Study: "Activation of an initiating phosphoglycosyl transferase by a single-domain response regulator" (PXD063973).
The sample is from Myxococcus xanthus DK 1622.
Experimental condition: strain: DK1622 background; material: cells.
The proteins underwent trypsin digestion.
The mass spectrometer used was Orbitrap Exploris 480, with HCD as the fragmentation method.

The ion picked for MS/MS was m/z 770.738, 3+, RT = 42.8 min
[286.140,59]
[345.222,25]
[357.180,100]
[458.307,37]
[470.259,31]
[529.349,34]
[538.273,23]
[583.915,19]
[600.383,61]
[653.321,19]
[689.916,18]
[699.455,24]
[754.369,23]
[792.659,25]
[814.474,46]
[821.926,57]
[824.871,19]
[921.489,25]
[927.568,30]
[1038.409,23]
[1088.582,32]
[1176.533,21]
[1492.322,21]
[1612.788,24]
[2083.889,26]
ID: DVAALPTPDLETC(cam)LDVAALLGR
Confidence in the match: 0.99
Modifications: carbamidomethylation on C13
Calculated mass: 2309.1937 Da
Matched intensity: 61%
Bonds covered: 11 of 21
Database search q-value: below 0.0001
Ion assignments: 345.22 [y3]; 458.31 [y4]; 529.35 [y5]; 600.38 [y6]; 699.46 [y7]; 814.47 [y8]; 927.57 [y9]; 821.93 [y15++]; 286.14 [b3]; 357.18 [b4]; 470.26 [b5]